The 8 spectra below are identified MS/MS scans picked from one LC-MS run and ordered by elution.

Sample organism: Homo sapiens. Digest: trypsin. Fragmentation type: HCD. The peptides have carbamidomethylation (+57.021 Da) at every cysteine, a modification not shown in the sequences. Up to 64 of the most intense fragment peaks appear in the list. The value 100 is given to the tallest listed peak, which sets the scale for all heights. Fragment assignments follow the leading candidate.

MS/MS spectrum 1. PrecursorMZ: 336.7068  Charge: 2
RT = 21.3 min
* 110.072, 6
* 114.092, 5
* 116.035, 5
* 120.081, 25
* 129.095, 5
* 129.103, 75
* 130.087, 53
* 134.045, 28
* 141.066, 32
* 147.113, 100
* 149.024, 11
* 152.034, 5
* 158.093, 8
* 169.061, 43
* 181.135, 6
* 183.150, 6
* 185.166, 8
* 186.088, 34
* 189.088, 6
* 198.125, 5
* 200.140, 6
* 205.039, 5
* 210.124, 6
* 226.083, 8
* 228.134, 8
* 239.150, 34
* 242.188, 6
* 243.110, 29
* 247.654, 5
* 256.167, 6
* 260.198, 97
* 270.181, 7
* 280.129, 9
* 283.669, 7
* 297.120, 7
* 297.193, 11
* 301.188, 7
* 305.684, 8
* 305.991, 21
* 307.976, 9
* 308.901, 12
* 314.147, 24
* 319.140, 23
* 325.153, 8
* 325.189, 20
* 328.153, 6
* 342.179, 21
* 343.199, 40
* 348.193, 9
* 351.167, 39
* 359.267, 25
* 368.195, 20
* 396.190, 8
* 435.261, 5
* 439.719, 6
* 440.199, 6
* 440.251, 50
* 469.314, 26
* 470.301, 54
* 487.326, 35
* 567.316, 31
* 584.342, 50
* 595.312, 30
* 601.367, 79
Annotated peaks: 147.113: y1, 260.198: y2, 359.267: y3, 487.326: y4, 601.367: y5, 301.188: y5²⁺, 186.088: b2, 314.147: b3, 129.103: y1-H2O, 130.087: y1-NH3, 242.188: y2-H2O, 469.314: y4-H2O, 470.301: y4-NH3, 584.342: y5-NH3, 169.061: b2-NH3, 297.120: b3-NH3, 396.190: b4-NH3, 158.093: a2, 200.140: internal-QV-CO, 228.134: internal-QV, 243.110: internal-NQ, 342.179: internal-NQV
Peptide call: ANQVLK - confident, 99%
Modifications: none; Formula: C29H53N9O9; Matched intensity: 57%

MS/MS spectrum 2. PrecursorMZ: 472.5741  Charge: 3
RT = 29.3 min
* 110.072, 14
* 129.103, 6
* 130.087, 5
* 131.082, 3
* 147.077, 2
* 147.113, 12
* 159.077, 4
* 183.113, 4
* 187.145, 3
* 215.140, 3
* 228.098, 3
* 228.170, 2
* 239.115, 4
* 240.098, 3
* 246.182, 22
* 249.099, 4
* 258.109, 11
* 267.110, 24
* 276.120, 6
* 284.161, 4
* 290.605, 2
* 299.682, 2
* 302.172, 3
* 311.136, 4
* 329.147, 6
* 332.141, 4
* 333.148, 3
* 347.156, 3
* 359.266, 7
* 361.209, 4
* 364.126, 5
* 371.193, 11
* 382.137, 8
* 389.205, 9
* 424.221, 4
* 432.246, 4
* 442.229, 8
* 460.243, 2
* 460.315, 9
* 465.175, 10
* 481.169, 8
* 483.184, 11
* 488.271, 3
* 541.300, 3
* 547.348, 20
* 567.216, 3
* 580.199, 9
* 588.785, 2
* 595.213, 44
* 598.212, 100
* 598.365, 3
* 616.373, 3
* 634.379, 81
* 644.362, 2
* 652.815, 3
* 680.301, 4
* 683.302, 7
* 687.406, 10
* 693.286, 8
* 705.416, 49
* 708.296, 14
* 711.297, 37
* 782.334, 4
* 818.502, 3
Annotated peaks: 147.113: y1, 246.182: y2, 359.266: y3, 460.315: y4, 547.348: y5, 634.379: y6, 705.416: y7, 818.502: y8, 267.110: b2, 382.137: b3, 483.184: b4, 598.212: b5, 711.297: b6, 782.334: b7, 129.103: y1-H2O, 130.087: y1-NH3, 228.170: y2-H2O, 616.373: y6-H2O, 687.406: y7-H2O, 249.099: b2-H2O, 364.126: b3-H2O, 465.175: b4-H2O, 580.199: b5-H2O, 290.605: b5-H2O²⁺, 693.286: b6-H2O, 239.115: a2, 683.302: a6, 131.082: internal-AS-CO, 159.077: internal-AS, 187.145: internal-TI-CO, 215.140: internal-TI, 258.109: internal-SST-H2O, 276.120: internal-SST, 284.161: internal-STI-H2O, 302.172: internal-STI, 347.156: internal-ASST, 389.205: internal-SSTI, 110.072: Imm-H
Peptide call: HEDTN[Deamidated]LASSTIVK - confident, 99%
Modifications: deamidation on N5; Formula: C59H98N16O24; Matched intensity: 77%

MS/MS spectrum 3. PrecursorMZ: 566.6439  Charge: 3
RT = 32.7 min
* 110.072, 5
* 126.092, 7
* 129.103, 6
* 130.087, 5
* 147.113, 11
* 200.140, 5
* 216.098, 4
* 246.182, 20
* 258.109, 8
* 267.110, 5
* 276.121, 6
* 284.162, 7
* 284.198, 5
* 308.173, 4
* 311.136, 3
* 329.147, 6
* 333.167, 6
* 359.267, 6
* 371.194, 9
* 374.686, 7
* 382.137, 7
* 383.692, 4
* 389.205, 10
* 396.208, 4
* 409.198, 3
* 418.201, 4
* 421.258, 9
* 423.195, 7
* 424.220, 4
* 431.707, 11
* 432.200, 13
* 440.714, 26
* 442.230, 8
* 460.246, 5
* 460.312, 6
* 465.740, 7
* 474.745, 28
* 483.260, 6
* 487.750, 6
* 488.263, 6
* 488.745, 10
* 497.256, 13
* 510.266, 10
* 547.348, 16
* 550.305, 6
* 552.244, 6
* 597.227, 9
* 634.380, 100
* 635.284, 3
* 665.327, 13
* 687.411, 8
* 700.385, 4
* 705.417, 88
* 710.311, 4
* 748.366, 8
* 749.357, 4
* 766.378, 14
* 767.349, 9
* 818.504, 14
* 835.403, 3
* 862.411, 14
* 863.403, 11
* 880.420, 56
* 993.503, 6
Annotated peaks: 147.113: y1, 246.182: y2, 359.267: y3, 460.312: y4, 547.348: y5, 634.380: y6, 705.417: y7, 818.504: y8, 284.198: b2, 421.258: b3, 550.305: b4, 665.327: b5, 333.167: b5²⁺, 766.378: b6, 383.692: b6²⁺, 880.420: b7, 440.714: b7²⁺, 993.503: b8, 497.256: b8²⁺, 129.103: y1-H2O, 130.087: y1-NH3, 687.411: y7-H2O, 748.366: b6-H2O, 374.686: b6-H2O²⁺, 862.411: b7-H2O, 431.707: b7-H2O²⁺, 432.200: b7-NH3²⁺, 488.745: b8-NH3²⁺, 216.098: internal-TN, 258.109: internal-SST-H2O, 267.110: internal-HE, 276.121: internal-SST, 382.137: internal-HED, 389.205: internal-SSTI, 110.072: Imm-H
Peptide call: [Acetyl]-LKHEDTNLASSTIVK - confident, 99%
Modifications: acetylation on the N-terminus; Formula: C73H124N20O26; Matched intensity: 74%

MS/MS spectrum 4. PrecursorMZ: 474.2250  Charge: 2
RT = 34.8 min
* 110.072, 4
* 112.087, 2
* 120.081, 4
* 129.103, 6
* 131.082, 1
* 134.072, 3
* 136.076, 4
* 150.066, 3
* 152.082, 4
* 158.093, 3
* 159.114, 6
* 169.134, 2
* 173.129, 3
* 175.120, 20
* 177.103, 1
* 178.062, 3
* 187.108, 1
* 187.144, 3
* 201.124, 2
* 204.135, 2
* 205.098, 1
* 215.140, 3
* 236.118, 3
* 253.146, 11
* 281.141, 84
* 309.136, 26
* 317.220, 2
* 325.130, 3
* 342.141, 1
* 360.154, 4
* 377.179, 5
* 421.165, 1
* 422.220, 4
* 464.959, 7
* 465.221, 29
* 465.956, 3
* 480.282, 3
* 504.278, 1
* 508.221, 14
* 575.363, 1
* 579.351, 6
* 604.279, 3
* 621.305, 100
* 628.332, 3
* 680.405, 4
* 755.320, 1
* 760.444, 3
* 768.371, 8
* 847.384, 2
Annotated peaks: 175.120: y1, 377.179: y3, 508.221: y4, 621.305: y5, 768.371: y6, 158.093: y1-NH3, 360.154: y3-NH3, 604.279: y5-NH3, 309.136: b2-H2O, 422.220: b3-H2O, 755.320: b6-H2O, 152.082: a1, 465.221: p-H2O²⁺, 110.072: Imm-H, 112.087: Imm-R-NH3, 120.081: Imm-F
Peptide call: [Acetyl]-HFLMSDR - confident, 99%
Modifications: acetylation on the N-terminus; Formula: C41H62N12O12S; Matched intensity: 56%

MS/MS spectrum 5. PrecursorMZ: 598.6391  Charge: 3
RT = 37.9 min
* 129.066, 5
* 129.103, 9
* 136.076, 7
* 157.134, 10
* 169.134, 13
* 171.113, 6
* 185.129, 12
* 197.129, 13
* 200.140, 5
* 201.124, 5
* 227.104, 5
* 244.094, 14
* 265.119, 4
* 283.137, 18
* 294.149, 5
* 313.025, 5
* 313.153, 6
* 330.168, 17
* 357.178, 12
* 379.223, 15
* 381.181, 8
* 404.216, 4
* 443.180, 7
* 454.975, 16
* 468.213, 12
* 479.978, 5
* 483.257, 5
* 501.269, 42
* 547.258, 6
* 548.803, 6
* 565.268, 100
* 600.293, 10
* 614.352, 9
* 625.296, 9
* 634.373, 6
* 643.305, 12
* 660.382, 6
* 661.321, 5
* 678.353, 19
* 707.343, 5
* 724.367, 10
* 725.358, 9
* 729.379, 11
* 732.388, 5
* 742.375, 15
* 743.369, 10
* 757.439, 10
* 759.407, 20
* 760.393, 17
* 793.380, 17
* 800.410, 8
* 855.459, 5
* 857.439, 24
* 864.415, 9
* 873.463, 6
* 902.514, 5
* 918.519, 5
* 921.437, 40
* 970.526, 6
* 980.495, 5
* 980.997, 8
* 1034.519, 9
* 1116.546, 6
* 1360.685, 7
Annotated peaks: 294.149: y2, 381.181: y3, 468.213: y4, 565.268: y5, 283.137: y5²⁺, 678.353: y6, 793.380: y7, 864.415: y8, 921.437: y9, 1034.519: y10, 185.129: b2, 661.321: b7, 760.393: b8, 873.463: b9, 1116.546: b12, 129.103: y1-H2O, 404.216: y4-CH4SO, 501.269: y5-CH4SO, 547.258: y5-H2O, 614.352: y6-CH4SO, 729.379: y7-CH4SO, 857.439: y9-CH4SO, 970.526: y10-CH4SO, 643.305: b7-H2O, 742.375: b8-H2O, 855.459: b9-H2O, 157.134: a2, 732.388: a8, 129.066: internal-GA, 171.113: internal-LG, 244.094: internal-GAD, 357.178: internal-LGAD
Peptide call: LASTNSSVLGADLPSSM[Oxidation]K - confident, 99%
Modifications: oxidation on M17; Formula: C74H128N20O29S; Matched intensity: 64%

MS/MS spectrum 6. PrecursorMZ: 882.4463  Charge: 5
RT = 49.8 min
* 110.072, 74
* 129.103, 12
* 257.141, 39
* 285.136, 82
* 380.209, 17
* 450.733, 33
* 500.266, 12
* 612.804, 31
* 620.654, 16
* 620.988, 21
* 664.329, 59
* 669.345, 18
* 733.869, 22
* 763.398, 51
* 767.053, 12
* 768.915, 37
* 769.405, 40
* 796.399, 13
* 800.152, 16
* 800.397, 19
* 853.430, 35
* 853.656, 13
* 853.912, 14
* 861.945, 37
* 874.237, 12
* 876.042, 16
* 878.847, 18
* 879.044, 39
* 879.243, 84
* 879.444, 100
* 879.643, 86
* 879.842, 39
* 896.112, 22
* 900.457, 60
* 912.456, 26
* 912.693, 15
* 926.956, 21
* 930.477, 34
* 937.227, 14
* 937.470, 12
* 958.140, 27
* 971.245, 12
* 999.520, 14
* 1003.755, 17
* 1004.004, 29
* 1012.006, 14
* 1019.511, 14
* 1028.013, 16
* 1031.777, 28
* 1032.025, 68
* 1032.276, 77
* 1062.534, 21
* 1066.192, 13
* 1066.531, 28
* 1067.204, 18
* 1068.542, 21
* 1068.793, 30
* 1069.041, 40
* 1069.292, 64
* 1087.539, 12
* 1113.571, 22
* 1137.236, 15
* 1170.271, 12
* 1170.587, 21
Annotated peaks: 664.329: y6, 763.398: y7, 900.457: y8, 450.733: y8²⁺, 999.520: y9, 500.266: y9²⁺, 1113.571: y10, 768.915: y14²⁺, 861.945: y16²⁺, 930.477: y17²⁺, 620.654: y17³⁺, 1012.006: y18²⁺, 767.053: y20³⁺, 285.136: b2, 1087.539: b9, 612.804: b10²⁺, 669.345: b11²⁺, 733.869: b12²⁺, 926.956: b16²⁺, 896.112: b22³⁺, 958.140: b24³⁺, 1066.192: b27³⁺, 1137.236: b29³⁺, 129.103: y1-H2O, 853.430: y16-NH3²⁺, 380.209: b3-H2O, 257.141: a2, 878.847: p-H2O⁵⁺, 879.044: p-NH3⁵⁺, 110.072: Imm-H, 620.988: y17³⁺ 13C, 879.243: p-NH3⁵⁺ 13C, 879.444: p-NH3⁵⁺ 13C2, 879.643: p-NH3⁵⁺ 13C3, 1066.531: b27³⁺ 13C
Peptide call: HFLMSDRSLHLEASLDKELYYHGEPLNVNVHVTNNSTK - fairly confident, 90%
Modifications: none; Formula: C194H299N55O61S; Matched intensity: 62%

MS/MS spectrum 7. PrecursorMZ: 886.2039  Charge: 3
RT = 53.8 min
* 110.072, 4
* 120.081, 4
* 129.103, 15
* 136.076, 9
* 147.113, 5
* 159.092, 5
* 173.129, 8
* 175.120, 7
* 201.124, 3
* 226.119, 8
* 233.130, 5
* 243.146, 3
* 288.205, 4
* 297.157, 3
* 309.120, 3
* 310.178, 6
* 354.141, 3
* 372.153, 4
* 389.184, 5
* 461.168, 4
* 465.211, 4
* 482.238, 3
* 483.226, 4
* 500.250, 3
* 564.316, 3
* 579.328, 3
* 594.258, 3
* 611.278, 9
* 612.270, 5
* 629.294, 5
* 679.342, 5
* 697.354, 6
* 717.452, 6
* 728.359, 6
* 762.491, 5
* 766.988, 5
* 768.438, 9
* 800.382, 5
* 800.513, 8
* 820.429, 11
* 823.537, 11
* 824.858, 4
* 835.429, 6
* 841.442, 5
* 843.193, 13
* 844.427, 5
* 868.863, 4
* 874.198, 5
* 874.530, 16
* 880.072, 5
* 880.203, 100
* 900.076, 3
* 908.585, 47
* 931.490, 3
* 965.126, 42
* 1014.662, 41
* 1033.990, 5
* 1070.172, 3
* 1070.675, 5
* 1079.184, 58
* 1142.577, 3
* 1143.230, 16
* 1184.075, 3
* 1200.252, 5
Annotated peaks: 175.120: y1, 717.452: y12²⁺, 766.988: y13²⁺, 823.537: y14²⁺, 880.072: y15²⁺, 908.585: y16²⁺, 965.126: y17²⁺, 1014.662: y18²⁺, 1079.184: y19²⁺, 1143.230: y20²⁺, 1200.252: y21²⁺, 843.193: y23³⁺, 372.153: b4, 500.250: b5, 629.294: b6, 728.359: b7, 841.442: b8, 900.076: y16-NH3²⁺, 1070.172: y19-H2O²⁺, 1070.675: y19-NH3²⁺, 354.141: b4-H2O, 482.238: b5-H2O, 483.226: b5-NH3, 611.278: b6-H2O, 612.270: b6-NH3, 880.203: p-H2O³⁺, 243.146: internal-NK, 136.076: Imm-Y
Peptide call: EGANKEVLGILVSYRVKVKLVVSR - fairly confident, 90%
Modifications: none; Formula: C120H210N34O33; Matched intensity: 69%

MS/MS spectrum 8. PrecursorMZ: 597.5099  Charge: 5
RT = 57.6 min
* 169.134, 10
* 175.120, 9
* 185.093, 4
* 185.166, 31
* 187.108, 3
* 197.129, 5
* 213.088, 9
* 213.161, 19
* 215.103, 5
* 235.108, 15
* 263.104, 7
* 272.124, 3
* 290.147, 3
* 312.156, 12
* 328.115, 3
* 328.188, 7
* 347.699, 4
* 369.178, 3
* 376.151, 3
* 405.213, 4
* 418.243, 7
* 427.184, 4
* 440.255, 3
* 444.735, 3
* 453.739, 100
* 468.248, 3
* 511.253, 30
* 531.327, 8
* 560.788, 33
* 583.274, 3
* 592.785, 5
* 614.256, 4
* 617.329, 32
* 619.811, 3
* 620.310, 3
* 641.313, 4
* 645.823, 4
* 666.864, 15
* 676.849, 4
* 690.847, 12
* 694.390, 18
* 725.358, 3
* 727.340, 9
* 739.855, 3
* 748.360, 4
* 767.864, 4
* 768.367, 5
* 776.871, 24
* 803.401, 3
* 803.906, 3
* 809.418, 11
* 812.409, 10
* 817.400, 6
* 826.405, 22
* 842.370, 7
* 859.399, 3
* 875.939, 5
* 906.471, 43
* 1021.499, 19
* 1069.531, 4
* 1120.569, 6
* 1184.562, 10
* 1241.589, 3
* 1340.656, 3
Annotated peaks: 175.120: y1, 290.147: y2, 418.243: y3, 531.327: y4, 694.390: y5, 347.699: y5²⁺, 809.418: y6, 405.213: y6²⁺, 906.471: y7, 453.739: y7²⁺, 1021.499: y8, 511.253: y8²⁺, 1120.569: y9, 560.788: y9²⁺, 617.329: y10²⁺, 666.864: y11²⁺, 263.104: b2, 614.256: b5, 727.340: b6, 842.370: b7, 1069.531: b9, 1184.562: b10, 592.785: b10²⁺, 641.313: b11²⁺, 690.847: b12²⁺, 748.360: b13²⁺, 776.871: b14²⁺, 826.405: b15²⁺, 875.939: b16²⁺, 444.735: y7-H2O²⁺, 767.864: b14-H2O²⁺, 817.400: b15-H2O²⁺, 235.108: a2, 169.134: internal-PV-CO, 185.093: internal-DP-CO, 185.166: internal-VL-CO, 187.108: internal-VD-CO, 197.129: internal-PV, 213.088: internal-DP, 213.161: internal-VL, 215.103: internal-VD, 272.124: internal-VDG, 312.156: internal-VDP, 328.115: internal-DPD, 328.188: internal-LVD, 369.178: internal-PVDG, 376.151: internal-PDY, 427.184: internal-DPVD, 440.255: internal-KVDP, 468.248: internal-PVDGV, 768.367: b14-H2O²⁺ 13C
Peptide call: DFVDHLDKVDPVDGVVLVDPDYLKDR - confident, 99%
Modifications: none; Formula: C134H207N33O44; Matched intensity: 93%